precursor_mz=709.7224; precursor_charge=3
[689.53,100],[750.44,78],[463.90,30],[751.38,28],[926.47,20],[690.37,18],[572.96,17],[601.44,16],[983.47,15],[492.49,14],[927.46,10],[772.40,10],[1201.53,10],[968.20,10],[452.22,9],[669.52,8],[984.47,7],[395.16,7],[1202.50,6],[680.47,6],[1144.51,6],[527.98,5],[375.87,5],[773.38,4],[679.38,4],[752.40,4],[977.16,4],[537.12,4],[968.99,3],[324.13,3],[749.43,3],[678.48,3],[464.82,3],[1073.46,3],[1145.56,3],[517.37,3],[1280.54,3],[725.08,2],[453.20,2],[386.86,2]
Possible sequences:
1. (tmtpro)-VQFAPPEAGPGPSAQTIR, probability 90%
PTMs: a TMTpro tag on the N-terminus | Bonds covered: 9 of 17 | Protein: Arrestin-C (ARR3, P36575) | Organism: Homo sapiens | Precursor neutral mass: 2126.145 Da
Peak annotations:
[689.53,100] y(14)^2,[750.44,78] b(4),[463.90,30] y(9)^2,[751.38,28] b(4)+i,[926.47,20] y(9),[690.37,18] none,[572.96,17] b(8)^2,[601.44,16] b(9)^2,[983.47,15] y(10),[492.49,14] y(10)^2,[927.46,10] none,[772.40,10] y(7),[1201.53,10] b(9),[968.20,10] b(17)-H2O^2,[452.22,9] none,[669.52,8] b(11)-H2O^2,[984.47,7] y(10)+i,[395.16,7] none,[1202.50,6] b(9)+i,[680.47,6] y(14)-H2O^2,[1144.51,6] b(8),[527.98,5] y(11)^2,[375.87,5] none,[773.38,4] y(7)+i,[679.38,4] b(3),[752.40,4] none,[977.16,4] b(17)^2,[537.12,4] none,[968.99,3] none,[324.13,3] none,[749.43,3] none,[678.48,3] b(11)^2,[464.82,3] none,[1073.46,3] b(7),[1145.56,3] b(8)+i,[517.37,3] y(4),[1280.54,3] y(13),[725.08,2] y(15)^2,[453.20,2] none,[386.86,2] y(7)^2

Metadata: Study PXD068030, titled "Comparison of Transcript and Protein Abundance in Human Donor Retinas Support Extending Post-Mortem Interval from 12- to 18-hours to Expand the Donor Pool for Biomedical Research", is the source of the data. The sample material stems from Homo sapiens. Proteolysis: trypsin. Tandem mass spectra were obtained on Orbitrap Eclipse by means of CID fragmentation. The fragment scans are low resolution (about ±0.5 m/z).